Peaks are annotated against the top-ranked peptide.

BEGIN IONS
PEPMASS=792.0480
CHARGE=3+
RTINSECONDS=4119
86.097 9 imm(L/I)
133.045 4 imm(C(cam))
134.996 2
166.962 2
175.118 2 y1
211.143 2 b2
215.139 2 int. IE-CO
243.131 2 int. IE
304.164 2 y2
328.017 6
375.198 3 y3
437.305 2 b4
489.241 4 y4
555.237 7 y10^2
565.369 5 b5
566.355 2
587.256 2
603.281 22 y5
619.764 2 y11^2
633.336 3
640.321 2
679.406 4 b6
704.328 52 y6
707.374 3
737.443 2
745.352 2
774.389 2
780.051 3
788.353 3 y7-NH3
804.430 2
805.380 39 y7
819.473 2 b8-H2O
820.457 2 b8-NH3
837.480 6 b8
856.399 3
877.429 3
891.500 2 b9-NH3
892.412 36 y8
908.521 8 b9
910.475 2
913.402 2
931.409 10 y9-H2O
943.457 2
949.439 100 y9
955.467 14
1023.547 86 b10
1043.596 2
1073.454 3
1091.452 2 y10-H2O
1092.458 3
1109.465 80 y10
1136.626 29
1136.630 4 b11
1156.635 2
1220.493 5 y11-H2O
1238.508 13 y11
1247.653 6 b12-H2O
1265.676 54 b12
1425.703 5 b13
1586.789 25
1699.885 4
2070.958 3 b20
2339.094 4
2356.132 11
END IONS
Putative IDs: {"IPLIQNGTADIEC(+57.02)GSTTNNAER": "50%", "IPLIQNGTADLEC(+57.02)GSTTNNAER": "50%"}
Precursor neutral mass: 2373.122 Da

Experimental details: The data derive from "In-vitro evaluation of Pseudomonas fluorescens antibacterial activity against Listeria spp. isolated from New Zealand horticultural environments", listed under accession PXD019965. The sample was obtained from Pseudomonas fluorescens. Sample details: material: cells; medium: BHI broth; time: 24 h growth; extract: whole-cell lysate, tryptic digest. Digestion enzyme: trypsin. Instrument = TripleTOF 6600.